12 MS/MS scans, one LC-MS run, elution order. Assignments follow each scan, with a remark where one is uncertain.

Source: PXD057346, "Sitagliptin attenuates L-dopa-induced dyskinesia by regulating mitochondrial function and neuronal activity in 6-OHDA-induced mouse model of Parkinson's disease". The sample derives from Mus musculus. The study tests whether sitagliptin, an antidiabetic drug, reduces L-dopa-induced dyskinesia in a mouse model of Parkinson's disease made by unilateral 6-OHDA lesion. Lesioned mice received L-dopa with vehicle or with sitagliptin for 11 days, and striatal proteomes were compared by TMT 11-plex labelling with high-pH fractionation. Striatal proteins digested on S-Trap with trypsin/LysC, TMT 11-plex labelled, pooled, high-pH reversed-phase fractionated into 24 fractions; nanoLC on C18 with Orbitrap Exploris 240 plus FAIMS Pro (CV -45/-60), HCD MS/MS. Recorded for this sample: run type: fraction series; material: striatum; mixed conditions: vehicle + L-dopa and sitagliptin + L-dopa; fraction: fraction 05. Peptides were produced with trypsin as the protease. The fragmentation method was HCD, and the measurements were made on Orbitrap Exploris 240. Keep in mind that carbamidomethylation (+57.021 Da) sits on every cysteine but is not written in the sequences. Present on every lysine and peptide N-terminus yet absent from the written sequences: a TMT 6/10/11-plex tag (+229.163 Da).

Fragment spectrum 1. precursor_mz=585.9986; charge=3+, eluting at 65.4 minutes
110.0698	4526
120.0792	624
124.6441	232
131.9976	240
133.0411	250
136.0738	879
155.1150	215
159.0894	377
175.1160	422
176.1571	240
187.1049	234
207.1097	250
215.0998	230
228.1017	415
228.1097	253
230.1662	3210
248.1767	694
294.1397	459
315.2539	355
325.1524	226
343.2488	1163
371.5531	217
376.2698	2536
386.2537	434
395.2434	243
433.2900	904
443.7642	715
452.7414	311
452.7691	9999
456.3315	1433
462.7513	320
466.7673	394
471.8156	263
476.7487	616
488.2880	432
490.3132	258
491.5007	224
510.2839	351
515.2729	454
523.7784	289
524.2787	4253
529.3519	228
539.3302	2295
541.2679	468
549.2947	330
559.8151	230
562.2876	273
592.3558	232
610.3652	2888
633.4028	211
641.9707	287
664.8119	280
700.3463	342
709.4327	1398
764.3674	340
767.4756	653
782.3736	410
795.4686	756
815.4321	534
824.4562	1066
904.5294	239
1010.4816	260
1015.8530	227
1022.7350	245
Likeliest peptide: IIEN[-17.0265]LHDVAYK (0.70); or something unlisted (0.30)
Fragment ions:
y1 376.27
y2 539.33
y3 610.37
y4 709.43
y5 824.46
b1 343.25
b2 456.33
b5 795.47
b6^2 466.77
b7^2 524.28
y3-H2O 592.36
b7-H2O^2 515.27
a1 315.25
a5 767.48
DV-CO internal 187.10
DV internal 215.10
imm(H) 110.07
imm(Y) 136.07
intact tag 230.17

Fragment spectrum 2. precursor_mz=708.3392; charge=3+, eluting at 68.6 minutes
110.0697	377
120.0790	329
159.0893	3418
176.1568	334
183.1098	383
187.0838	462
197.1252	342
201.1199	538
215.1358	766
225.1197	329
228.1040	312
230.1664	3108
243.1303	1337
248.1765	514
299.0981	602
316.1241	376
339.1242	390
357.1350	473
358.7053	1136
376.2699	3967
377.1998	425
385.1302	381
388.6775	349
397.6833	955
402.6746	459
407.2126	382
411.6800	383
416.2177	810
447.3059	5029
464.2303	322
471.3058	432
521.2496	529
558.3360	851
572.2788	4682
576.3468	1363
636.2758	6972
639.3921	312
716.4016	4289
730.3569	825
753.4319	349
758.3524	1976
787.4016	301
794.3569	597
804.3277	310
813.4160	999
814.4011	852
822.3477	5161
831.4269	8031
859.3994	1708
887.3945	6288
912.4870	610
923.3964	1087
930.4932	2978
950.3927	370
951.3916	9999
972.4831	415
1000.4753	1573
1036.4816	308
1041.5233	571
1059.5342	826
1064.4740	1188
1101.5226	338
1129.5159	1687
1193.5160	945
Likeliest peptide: M[+15.9949]SGDWELEVN[-17.0265]GTEAK (0.70); or something unlisted (0.30)
Fragment ions:
y1 376.27
y2 447.31
y3 576.35
y6 831.43
y6^2 416.22
y7 930.49
y8 1059.53
b1 377.20
b2 464.23
b3 521.25
b4 636.28
b5 822.35
b6 951.39
b7 1064.47
b8 1193.52
y3-H2O 558.34
y5-H2O 716.40
y5-H2O^2 358.71
y6-H2O 813.42
y6-NH3 814.40
y6-H2O^2 407.21
y7-H2O 912.49
y8-H2O 1041.52
b4-CH4SO 572.28
b5-CH4SO 758.35
b6-CH4SO 887.39
b7-CH4SO 1000.48
b8-CH4SO 1129.52
a5 794.36
a6 923.40
a7 1036.48
EL-CO internal 215.14
EL-H2O internal 225.12
EL internal 243.13
WE internal 316.12
N[-17.0265]GTE internal 385.13
imm(W) 159.09
intact tag 230.17

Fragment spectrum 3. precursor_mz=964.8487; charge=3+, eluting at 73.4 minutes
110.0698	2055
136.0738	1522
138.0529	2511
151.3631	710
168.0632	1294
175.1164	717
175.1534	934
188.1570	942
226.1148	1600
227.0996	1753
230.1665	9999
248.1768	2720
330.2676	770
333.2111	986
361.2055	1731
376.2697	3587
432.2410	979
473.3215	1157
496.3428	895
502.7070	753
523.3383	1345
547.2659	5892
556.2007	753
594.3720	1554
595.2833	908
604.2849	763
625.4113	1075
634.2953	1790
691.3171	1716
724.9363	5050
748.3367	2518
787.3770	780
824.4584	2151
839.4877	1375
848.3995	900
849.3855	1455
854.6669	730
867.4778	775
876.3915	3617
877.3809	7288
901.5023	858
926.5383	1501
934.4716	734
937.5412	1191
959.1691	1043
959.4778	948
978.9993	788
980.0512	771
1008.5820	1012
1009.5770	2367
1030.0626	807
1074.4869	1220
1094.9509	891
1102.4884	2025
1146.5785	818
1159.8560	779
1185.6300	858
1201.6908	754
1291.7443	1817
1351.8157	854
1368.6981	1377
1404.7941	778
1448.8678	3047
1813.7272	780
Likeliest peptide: MADSGGQ[+0.9840]PQLTQPGKLTEAFK (0.90); or MADSGGQPQ[+0.9840]LTQPGKLTEAFK (0.05)
Localization is not certain.
Fragment ions for the leading candidate:
y1 376.27
y2 523.34
y3 594.37
y5 824.46
y6 937.54
y8 1351.82
y9 1448.87
y9^2 724.94
y11^2 839.49
y14^2 1008.58
b1 361.21
b2 432.24
b3 547.27
b4 634.30
b5 691.32
b6 748.34
b7 877.38
b9 1102.49
a1 333.21
a7 849.39
a9 1074.49
precursor-NH3^3 959.17
PQ internal 226.11
Q[+0.9840]P internal 227.10
PGKL internal 625.41
intact tag 230.17

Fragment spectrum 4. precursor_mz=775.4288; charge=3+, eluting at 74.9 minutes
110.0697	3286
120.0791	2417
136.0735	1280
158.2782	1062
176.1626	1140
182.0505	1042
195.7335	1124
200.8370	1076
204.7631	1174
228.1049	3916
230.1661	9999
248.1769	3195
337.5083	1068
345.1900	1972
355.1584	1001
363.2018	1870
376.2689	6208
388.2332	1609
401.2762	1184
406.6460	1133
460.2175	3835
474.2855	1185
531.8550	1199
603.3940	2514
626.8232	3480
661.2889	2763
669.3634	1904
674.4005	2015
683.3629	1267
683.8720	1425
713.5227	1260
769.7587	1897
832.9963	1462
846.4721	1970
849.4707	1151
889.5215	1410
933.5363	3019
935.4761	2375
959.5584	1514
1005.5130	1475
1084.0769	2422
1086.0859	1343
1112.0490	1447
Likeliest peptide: DN[+0.9840]SNKFSLLNEGGIK (0.95)
Fragment ions:
y1 376.27
y4 603.39
y6 846.47
y7 959.56
y12^2 889.52
b1 345.19
b2 460.22
b4 661.29
b7^2 626.82
b8^2 683.36
precursor-NH3^3 769.76
imm(F) 120.08
intact tag 230.17

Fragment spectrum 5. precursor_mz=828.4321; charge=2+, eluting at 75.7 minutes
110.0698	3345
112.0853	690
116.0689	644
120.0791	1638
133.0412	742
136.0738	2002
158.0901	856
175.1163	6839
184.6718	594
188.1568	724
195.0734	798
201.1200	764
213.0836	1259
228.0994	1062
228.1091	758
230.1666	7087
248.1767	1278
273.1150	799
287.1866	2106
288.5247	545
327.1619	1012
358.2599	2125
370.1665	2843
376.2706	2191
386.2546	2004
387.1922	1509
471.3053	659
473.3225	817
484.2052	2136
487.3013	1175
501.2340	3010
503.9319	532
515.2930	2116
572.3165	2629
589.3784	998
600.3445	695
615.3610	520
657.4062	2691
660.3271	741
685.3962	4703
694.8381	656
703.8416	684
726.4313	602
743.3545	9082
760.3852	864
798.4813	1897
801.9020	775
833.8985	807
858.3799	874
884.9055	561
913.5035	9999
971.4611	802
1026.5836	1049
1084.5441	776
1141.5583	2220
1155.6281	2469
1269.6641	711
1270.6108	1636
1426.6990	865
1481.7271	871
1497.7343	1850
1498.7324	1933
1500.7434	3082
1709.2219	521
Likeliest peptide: GVEGLIDIENPN[+0.9840]R (0.99)
Fragment ions:
y1 175.12
y3 387.19
y4 501.23
y6 743.35
y7 858.38
y8 971.46
y9 1084.54
y10 1141.56
y11 1270.61
b1 287.19
b2 386.25
b3 515.29
b4 572.32
b5 685.40
b6 798.48
b7 913.50
b8 1026.58
b9 1155.63
b10 1269.66
b12 1481.73
y1-NH3 158.09
y2-NH3 273.12
y3-NH3 370.17
y4-NH3 484.21
a2 358.26
a3 487.30
a5 657.41
PN[+0.9840] internal 213.08
imm(R-NH3) 112.09
intact tag 230.17

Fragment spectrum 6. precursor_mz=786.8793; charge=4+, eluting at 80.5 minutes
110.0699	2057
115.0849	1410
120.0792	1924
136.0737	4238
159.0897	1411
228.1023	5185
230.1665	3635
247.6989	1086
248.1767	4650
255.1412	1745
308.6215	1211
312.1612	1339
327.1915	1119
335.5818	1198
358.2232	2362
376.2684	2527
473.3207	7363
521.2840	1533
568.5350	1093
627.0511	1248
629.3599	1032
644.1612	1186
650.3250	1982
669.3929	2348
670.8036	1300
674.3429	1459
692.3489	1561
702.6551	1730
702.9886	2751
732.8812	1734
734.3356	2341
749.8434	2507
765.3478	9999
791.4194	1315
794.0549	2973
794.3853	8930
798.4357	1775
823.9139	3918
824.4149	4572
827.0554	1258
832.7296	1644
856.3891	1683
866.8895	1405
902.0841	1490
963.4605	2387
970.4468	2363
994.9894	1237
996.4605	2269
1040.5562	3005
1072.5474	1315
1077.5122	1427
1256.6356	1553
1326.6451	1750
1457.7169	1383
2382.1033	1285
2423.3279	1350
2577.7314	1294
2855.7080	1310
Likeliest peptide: QYEN[+0.9840]ARVEYDAYRTDLEELNLGPR (0.90)
Fragment ions:
y6 669.39
y7 798.44
y9 1040.56
y11 1256.64
y14^2 823.91
y20^3 794.05
b1 358.22
b2 521.28
b3 650.33
b4 765.35
b10^2 749.84
b12^2 866.89
y2-NH3 255.14
y3-NH3 312.16
imm(Y) 136.07
intact tag 230.17
y14^2+i 824.41

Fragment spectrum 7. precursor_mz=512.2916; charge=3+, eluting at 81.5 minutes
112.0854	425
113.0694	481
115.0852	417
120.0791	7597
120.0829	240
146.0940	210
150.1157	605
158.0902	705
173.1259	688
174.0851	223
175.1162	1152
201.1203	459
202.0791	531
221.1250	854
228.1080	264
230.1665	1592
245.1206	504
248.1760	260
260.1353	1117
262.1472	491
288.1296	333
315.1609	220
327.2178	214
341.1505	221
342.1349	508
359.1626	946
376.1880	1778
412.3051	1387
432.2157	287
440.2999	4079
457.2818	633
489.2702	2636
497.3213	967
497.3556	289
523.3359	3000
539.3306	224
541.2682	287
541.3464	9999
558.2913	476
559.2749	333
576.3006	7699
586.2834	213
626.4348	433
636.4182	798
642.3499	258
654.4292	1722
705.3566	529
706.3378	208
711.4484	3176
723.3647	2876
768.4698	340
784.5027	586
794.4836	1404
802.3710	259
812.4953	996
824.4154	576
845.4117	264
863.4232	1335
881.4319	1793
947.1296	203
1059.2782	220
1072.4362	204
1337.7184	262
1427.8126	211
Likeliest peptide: PLTIGTFSLNSR (0.99)
Fragment ions:
y1 175.12
y2 262.15
y3 376.19
y4 489.27
y5 576.30
y6 723.36
y7 824.42
y8 881.43
b1 327.22
b2 440.30
b3 541.35
b4 654.43
b5 711.45
b6 812.50
y1-NH3 158.09
y2-NH3 245.12
y3-NH3 359.16
y5-H2O 558.29
y5-NH3 559.27
y6-H2O 705.36
y6-NH3 706.34
y8-H2O 863.42
y8-H2O^2 432.22
b3-H2O 523.34
b4-H2O 636.42
b6-H2O 794.48
a2 412.31
a4 626.43
a6 784.50
SL-CO internal 173.13
NS-CO internal 174.09
SL internal 201.12
NS internal 202.08
SLN internal 315.16
imm(R-NH3) 112.09
imm(F) 120.08
intact tag 230.17

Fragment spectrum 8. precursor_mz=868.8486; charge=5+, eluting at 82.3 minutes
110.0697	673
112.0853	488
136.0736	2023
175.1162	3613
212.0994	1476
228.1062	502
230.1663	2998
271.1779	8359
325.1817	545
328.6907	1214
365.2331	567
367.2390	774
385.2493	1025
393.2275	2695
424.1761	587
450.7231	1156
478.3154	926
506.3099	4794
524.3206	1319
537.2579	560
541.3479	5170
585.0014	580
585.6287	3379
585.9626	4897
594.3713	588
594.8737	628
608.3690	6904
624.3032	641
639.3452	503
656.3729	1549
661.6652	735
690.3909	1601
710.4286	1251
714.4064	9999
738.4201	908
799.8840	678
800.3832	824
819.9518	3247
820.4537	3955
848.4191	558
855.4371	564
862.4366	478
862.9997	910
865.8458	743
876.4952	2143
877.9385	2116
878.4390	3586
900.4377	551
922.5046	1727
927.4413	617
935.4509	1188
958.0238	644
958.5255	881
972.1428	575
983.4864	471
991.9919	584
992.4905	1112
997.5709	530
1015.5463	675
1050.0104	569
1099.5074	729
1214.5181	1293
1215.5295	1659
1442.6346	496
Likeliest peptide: YLPSPAKPDPNLYNTLDLN[+0.9840]GGKGGPGDEDDPLRR (0.85); or something unlisted (0.15)
Fragment ions:
y1 175.12
y4 541.35
y4^2 271.18
y5 656.37
y5^2 328.69
y7 900.44
y7^2 450.72
y15^2 877.94
y15^3 585.63
y16^2 935.45
y17^2 991.99
y17^3 661.67
b1 393.23
b2 506.31
b4 690.39
b7^2 608.37
b9^2 714.41
b11^2 819.95
b12^2 876.50
b13^2 958.02
y4-NH3 524.32
y5-NH3 639.35
y17-NH3^2 983.49
a1 365.23
a2 478.32
PN internal 212.10
PNL internal 325.18
PLR internal 367.24
PDPN internal 424.18
PDPNL internal 537.26
PSPAK internal 710.43
PAKPD internal 738.42
imm(R-NH3) 112.09
imm(Y) 136.07
intact tag 230.17
y15^3+i 585.96
b11^2+i 820.45
y15^2+i 878.44
b13^2+i 958.53
y17^2+i 992.49

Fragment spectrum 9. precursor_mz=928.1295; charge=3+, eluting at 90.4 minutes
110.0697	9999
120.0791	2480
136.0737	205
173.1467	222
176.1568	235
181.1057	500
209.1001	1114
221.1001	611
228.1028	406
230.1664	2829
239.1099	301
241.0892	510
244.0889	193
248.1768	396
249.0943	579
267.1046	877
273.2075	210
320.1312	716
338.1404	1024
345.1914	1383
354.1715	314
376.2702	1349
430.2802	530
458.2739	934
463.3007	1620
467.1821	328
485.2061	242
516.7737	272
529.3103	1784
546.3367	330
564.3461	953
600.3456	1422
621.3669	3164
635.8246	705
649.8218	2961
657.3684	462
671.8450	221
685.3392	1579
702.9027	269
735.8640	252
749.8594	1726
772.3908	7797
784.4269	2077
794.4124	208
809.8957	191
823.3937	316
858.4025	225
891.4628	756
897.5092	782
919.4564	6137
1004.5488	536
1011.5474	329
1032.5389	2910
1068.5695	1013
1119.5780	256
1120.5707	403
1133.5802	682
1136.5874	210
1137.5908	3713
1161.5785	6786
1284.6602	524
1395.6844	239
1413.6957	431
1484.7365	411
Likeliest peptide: DIAAGDFIEHAEFS[-18.0106]GNLYGTSK (0.90)
Fragment ions:
y1 376.27
y2 463.30
y3 564.35
y4 621.37
y5 784.43
y6 897.51
y7 1011.55
y8 1068.57
y9 1137.59
y10 1284.66
y11 1413.70
y12 1484.74
b1 345.19
b2 458.27
b3 529.31
b4 600.35
b5 657.37
b6 772.39
b7 919.46
b8 1032.54
b9 1161.58
b10^2 649.82
b11^2 685.34
b12^2 749.86
b13^2 823.39
y3-H2O 546.34
y9-H2O 1119.58
y9-NH3 1120.57
y11-H2O 1395.68
a2 430.28
a7 891.46
a8 1004.55
a9 1133.58
HA-CO internal 181.11
HA internal 209.10
EH-CO internal 239.11
S[-18.0106]GN internal 241.09
AGD internal 244.09
EH-H2O internal 249.09
EH internal 267.10
EHA-H2O internal 320.13
EHA internal 338.14
S[-18.0106]GNL internal 354.17
EHAE internal 467.18
HAEF internal 485.21
imm(H) 110.07
imm(F) 120.08
imm(Y) 136.07
intact tag 230.17

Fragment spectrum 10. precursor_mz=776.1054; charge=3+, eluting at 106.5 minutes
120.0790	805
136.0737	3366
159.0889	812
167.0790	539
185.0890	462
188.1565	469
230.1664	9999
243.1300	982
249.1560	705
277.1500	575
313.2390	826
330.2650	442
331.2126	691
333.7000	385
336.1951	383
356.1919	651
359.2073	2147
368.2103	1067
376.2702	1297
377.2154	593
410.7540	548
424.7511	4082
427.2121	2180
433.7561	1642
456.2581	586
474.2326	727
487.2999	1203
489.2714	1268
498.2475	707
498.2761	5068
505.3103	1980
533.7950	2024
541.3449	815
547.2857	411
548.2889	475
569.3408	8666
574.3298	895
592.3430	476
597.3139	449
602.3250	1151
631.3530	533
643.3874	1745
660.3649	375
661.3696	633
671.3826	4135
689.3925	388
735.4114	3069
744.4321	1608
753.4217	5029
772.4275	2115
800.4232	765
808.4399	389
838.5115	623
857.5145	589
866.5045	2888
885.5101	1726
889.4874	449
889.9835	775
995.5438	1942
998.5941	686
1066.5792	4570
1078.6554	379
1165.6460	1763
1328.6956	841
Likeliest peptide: not identified

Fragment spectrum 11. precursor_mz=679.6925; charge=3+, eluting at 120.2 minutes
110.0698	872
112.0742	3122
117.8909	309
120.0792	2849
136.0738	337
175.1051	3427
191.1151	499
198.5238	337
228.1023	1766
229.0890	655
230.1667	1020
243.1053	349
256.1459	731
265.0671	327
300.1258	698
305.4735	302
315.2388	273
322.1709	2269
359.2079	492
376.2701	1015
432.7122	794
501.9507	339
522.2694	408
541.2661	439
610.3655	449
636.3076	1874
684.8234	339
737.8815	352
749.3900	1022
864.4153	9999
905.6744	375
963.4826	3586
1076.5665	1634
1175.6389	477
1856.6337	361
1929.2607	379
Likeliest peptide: EYGGLN[+0.9840]VLVNNAGIAFR (0.99)
Fragment ions:
b1 359.21
b2 522.27
b4 636.31
b5 749.39
b6 864.42
b7 963.48
b8 1076.57
b9 1175.64
NN internal 229.09
NAG internal 243.11
NNA internal 300.13
imm(F) 120.08
imm(Y) 136.07
intact tag 230.17

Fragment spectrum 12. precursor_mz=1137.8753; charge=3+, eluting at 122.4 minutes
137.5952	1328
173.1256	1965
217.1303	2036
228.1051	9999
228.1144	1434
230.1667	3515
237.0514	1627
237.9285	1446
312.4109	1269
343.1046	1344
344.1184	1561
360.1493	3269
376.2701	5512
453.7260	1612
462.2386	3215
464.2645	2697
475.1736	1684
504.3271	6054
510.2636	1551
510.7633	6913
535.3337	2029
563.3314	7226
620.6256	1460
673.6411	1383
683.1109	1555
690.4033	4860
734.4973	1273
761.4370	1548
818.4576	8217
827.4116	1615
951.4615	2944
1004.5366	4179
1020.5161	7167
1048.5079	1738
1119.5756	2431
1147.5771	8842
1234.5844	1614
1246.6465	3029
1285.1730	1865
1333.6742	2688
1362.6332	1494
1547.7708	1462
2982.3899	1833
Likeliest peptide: SFVQN[-17.0265]YPVVSIEDPFDQDDWGAWQK (0.50); or SFVQ[-17.0265]NYPVVSIEDPFDQDDWGAWQK (0.20); or something unlisted (0.30)
Localization is not certain.
Fragment ions for the leading candidate:
y1 376.27
y2 504.33
y3 690.40
y4 761.44
y5 818.46
y6 1004.54
y8 1234.58
y9 1362.63
b2 464.26
b3 563.33
b6 951.46
b7 1048.51
b8 1147.58
b9 1246.65
b10 1333.67
a3 535.33
a7 1020.52
DPF internal 360.15
DPFD internal 475.17
intact tag 230.17